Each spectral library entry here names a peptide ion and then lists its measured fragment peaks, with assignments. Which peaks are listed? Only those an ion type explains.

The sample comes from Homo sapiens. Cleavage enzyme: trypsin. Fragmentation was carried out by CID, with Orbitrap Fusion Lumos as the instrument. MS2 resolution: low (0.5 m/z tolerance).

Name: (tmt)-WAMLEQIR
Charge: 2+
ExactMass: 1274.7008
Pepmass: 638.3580
mzs: [271.23, 388.29, 398.31, 416.33, 459.32, 487.31, 545.44, 590.36, 618.43, 629.53, 658.46, 731.53, 789.50, 832.53, 843.56, 860.55, 861.57, 988.57, 1101.67]
intensities: [5, 8, 4, 46, 3, 17, 5, 3, 32, 20, 11, 29, 20, 4, 2, 100, 3, 40, 21]
assignment: ["y2-NH3", "a1", "y3-H2O", "y3 or b1", "a2", "b2", "y4", "a3", "b3", "prec-H2O 2+", "y5", "b4", "y6", "a5", "y7-NH3", "y7", "y7 iso1", "b6", "b7"]
ID confidence: almost certain

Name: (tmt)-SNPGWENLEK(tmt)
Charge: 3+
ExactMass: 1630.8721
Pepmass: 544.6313
mzs: [366.79, 376.37, 377.35, 386.56, 431.39, 451.06, 505.40, 506.39, 564.75, 585.38, 586.42, 618.47, 715.46, 732.45, 771.49, 900.58, 1014.53]
intensities: [3, 31, 9, 11, 12, 11, 47, 19, 100, 7, 4, 4, 3, 3, 7, 3, 2]
assignment: ["y4 2+", "y1", "y1 iso1", "b5 2+", "b2 or y5 2+", "b6 2+", "y2", "y2 iso1", "b8 2+", "b4", "b4 iso1", "y3", "y4-NH3", "y4", "b5", "b6", "b7"]
ID confidence: almost certain

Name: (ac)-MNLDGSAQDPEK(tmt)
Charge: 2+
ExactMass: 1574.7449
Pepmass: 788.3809
mzs: [288.16, 373.20, 376.32, 401.22, 516.29, 573.33, 602.44, 632.34, 642.37, 660.34, 713.41, 717.46, 731.37, 828.46, 841.49, 842.46, 845.48, 859.42, 916.58, 956.47, 957.48, 958.44, 974.49, 1003.59, 1060.60, 1158.64, 1175.65]
intensities: [5, 4, 13, 13, 10, 15, 100, 5, 11, 23, 55, 64, 17, 3, 5, 6, 39, 6, 18, 5, 12, 4, 22, 5, 11, 3, 6]
assignment: ["b2", "a3", "y1", "b3", "b4", "b5", "y3", "a6", "b6-H2O", "b6", "b7-H2O", "y4", "b7", "y5-NH3", "b8-H2O", "b8-NH3", "y5", "b8", "y6", "b9-H2O", "b9-NH3", "b9-NH3 iso1", "b9", "y7", "y8", "y9-NH3", "y9"]
ID confidence: almost certain

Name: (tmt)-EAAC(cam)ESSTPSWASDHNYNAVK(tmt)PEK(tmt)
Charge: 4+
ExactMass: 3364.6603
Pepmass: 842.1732
mzs: [376.27, 480.63, 501.36, 565.53, 602.40, 603.44, 620.98, 622.50, 661.25, 704.17, 790.45, 877.26, 922.50, 930.85, 964.65, 1065.49, 1066.48, 1102.89, 1151.07]
intensities: [28, 26, 46, 20, 95, 43, 38, 38, 21, 49, 20, 27, 97, 80, 24, 100, 70, 38, 44]
assignment: ["y1", "y4 2+", "b3", "y6 2+", "y3", "y3 iso1", "y12 3+", "y7 2+", "b4", "y8 2+", "b5", "b6", "b21 3+", "y12 2+", "b7", "b8", "b8 iso1", "y15 2+", "y16 2+"]
ID confidence: almost certain